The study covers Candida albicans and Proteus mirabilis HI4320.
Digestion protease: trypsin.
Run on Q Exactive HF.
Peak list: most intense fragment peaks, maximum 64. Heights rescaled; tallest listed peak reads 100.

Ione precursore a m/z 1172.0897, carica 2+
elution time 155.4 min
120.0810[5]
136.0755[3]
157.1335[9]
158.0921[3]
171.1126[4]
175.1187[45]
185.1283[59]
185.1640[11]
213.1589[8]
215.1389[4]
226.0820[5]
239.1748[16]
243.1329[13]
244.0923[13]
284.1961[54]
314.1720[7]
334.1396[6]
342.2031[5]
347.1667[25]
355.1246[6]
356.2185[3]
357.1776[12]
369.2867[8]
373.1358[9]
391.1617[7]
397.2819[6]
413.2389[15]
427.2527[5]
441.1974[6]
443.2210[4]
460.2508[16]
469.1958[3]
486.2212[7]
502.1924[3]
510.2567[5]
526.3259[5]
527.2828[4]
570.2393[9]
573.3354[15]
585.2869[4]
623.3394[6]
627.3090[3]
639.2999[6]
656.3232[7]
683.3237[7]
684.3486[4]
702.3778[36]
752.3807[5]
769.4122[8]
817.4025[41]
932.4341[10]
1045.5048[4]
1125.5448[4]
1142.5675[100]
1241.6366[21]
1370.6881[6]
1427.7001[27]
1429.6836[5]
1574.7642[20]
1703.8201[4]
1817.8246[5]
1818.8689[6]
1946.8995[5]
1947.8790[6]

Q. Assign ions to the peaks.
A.
- imm(F), 120.0810
- a2+, 157.1335
- y1-NH3+, 158.0921
- int. AV, 171.1126
- y1+, 175.1187
- b2+, 185.1283
- int. VI-CO, 185.1640
- int. VI, 213.1589
- int. IE-CO, 215.1389
- int. EN-H2O, 226.0820
- int. IE, 243.1329
- int. EN, 244.0923
- b3+, 284.1961
- int. EFG, 334.1396
- int. VIE, 342.2031
- y3+, 347.1667
- int. ENE-H2O, 355.1246
- int. EII, 356.2185
- int. IEN, 357.1776
- a4+, 369.2867
- int. ENE, 373.1358
- int. NEF, 391.1617
- b4+, 397.2819
- int. AVIE, 413.2389
- int. PIDD, 441.1974
- y4-NH3+, 443.2210
- y4+, 460.2508
- int. IENE, 486.2212
- b5+, 526.3259
- int. PIDDE, 570.2393
- y5+, 573.3354
- b6-NH3+, 623.3394
- int. PIDDEI, 683.3237
- y6+, 702.3778
- b7-NH3+, 752.3807
- b7+, 769.4122
- y7+, 817.4025
- y8+, 932.4341
- y9+, 1045.5048
- y10-NH3+, 1125.5448
- y10+, 1142.5675
- y11+, 1241.6366
- y12+, 1370.6881
- y13+, 1427.7001
- y14+, 1574.7642
- y15+, 1703.8201
- y17+, 1946.8995

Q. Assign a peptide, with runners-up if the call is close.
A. IAVIENEFGEVPIDDEIIGDR (confident, 99%)

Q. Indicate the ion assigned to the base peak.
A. Identity of m/z 1142.5675: y10+ - the last 10 residues (PIDDEIIGDR), charge 1+.